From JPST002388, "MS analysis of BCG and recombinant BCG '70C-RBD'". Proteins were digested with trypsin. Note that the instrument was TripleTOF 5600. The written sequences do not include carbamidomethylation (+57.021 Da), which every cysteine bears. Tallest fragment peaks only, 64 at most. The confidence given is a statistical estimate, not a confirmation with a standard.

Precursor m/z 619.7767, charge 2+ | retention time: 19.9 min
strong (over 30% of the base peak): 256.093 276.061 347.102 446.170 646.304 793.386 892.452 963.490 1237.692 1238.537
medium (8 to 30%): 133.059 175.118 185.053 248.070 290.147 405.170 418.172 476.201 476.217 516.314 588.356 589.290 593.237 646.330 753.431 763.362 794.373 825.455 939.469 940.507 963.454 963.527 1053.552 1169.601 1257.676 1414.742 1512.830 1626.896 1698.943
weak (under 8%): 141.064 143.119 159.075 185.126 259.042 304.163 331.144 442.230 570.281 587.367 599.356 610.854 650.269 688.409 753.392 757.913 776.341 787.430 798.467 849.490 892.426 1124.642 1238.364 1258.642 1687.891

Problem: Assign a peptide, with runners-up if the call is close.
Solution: DCAVFGLADDR [high, 99%]

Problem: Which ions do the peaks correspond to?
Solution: 793.386 y7, 347.102 b3, 646.304 y6, 892.452 y8, 963.490 y9, 446.170 b4, 276.061 b2, 290.147 y2, 175.118 y1, 593.237 b5, 248.070 a2, 476.217 y4, 405.170 y3, 589.290 y5, 304.163 internal VFG, 331.144 internal CAV, 650.269 b6

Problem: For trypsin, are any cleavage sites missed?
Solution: None were missed.

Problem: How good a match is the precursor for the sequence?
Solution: The calculated value is m/z 619.7771, and the resulting error is -0.7 ppm.

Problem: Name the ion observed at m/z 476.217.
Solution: The peak at m/z 476.217 is the ion y4, which here means the last 4 residues (ADDR), charge 1+.

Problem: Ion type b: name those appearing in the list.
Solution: b2, b3, b4, b5 and b6.